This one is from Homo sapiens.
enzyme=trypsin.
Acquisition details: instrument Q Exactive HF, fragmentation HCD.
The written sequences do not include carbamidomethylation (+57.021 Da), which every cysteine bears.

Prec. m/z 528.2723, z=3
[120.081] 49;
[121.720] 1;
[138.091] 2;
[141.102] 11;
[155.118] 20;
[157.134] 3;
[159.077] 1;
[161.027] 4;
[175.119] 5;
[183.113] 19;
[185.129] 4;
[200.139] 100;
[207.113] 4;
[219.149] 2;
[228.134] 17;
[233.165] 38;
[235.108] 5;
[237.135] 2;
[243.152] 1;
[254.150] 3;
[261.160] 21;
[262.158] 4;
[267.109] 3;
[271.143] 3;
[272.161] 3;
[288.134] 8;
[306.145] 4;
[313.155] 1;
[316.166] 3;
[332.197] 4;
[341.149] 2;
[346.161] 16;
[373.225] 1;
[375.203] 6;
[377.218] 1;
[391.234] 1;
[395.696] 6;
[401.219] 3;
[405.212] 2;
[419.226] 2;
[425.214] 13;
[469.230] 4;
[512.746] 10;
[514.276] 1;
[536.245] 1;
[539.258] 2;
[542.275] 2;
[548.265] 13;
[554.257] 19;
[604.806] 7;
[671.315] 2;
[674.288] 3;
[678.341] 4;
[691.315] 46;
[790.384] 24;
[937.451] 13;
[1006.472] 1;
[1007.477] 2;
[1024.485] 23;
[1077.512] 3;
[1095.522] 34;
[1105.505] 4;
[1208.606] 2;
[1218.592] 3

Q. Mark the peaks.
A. 120.081 is immonium F | 157.134 is int. LA-CO | 159.077 is int. AS | 175.119 is y1 | 185.129 is int. LA | 200.139 is a2 | 207.113 is int. SF-CO | 228.134 is b2 | 233.165 is int. IF-CO | 235.108 is int. SF | 237.135 is int. VH | 254.150 is int. LAS-H2O | 261.160 is int. IF | 267.109 is int. HE | 272.161 is int. LAS | 288.134 is int. ASF-H2O | 306.145 is int. ASF | 332.197 is int. FLA | 346.161 is y5++ | 375.203 is b3 | 395.696 is y6++ | 405.212 is int. ASFV | 419.226 is int. FLAS | 425.214 is y3 | 469.230 is y7++ | 512.746 is y8++ | 536.245 is y4-H2O | 539.258 is y9-H2O++ | 548.265 is y9++ | 554.257 is y4 | 604.806 is y10++ | 674.288 is y5-NH3 | 678.341 is y11++ | 691.315 is y5 | 790.384 is y6 | 937.451 is y7 | 1006.472 is y8-H2O | 1007.477 is y8-H2O iso1 | 1024.485 is y8 | 1077.512 is y9-H2O | 1095.522 is y9 | 1208.606 is y10

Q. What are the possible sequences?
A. NIFLASFVHEYSR, 0.99

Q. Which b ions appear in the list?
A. b2 and b3.

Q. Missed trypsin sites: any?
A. None were missed.

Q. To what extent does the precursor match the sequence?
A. Against the calculated m/z of 528.2719, the error is +0.7 ppm.